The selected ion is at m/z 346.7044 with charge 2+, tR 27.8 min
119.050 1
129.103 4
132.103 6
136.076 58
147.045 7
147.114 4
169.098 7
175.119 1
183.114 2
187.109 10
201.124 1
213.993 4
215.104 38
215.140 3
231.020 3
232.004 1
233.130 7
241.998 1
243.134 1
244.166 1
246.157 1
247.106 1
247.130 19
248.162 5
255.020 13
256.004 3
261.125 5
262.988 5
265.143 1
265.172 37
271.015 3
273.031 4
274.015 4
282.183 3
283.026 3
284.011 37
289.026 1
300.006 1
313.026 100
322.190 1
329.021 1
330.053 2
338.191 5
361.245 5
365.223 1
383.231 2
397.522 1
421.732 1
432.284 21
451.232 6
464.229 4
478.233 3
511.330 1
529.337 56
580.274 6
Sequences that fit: {"YPALTK": 0.75, "YPAITK": 0.20}
The sequence fits with Ile and with Leu.
Labelled peaks for the leading candidate:
129.103  y1-H2O
136.076  imm(Y)
147.114  y1
233.130  a2
248.162  y2
261.125  b2
265.172  y5^2
282.183  int. PAL
338.191  precursor-NH3^2
361.245  y3
383.231  int. PALT
432.284  y4
511.330  y5-H2O
529.337  y5

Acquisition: Organism(s): Homo sapiens. Digestion was done with trypsin. The data were collected using HCD fragmentation.